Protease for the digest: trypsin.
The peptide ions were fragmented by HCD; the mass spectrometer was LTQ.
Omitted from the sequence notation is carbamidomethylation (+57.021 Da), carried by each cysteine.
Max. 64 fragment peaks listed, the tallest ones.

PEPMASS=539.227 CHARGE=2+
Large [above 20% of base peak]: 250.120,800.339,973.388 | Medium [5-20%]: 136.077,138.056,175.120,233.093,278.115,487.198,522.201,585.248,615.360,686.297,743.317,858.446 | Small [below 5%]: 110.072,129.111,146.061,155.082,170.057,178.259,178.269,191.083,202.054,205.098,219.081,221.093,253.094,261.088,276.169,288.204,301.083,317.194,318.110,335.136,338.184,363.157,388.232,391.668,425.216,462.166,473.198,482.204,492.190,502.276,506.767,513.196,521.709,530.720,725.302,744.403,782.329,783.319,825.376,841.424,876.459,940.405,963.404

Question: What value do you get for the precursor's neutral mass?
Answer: 1076.439 Da = 2 × (m/z − 1.00728).

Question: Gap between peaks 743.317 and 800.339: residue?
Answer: Between the peaks lies a gap of 57.022, matching glycine (G), for which the residue mass is 57.021.

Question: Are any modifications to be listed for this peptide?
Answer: No, none to report.

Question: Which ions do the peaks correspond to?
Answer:
136.077	immonium Y
175.120	y1
221.093	int(YG)
250.120	a2
261.088	b2-NH3
278.115	b2
318.110	b3-NH3
335.136	b3
338.184	y2
363.157	y6-H2O++
391.668	y7-H2O++
425.216	y3
473.198	y8-H2O++
482.204	y8++
585.248	y4
686.297	y5
725.302	y6-H2O
743.317	y6
782.329	y7-H2O
783.319	y7-NH3
800.339	y7
963.404	y8

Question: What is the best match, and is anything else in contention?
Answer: NYGGTCSYR - 0.99

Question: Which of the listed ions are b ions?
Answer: b2 and b3.

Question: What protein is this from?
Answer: Probable outer membrane protein (RHE_CH01812, Q2K981), residues 139 to 147.

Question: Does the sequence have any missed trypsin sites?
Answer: No missed sites.

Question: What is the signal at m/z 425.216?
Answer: At m/z 425.216: y3, corresponding to the last 3 residues (SYR), charge 1+.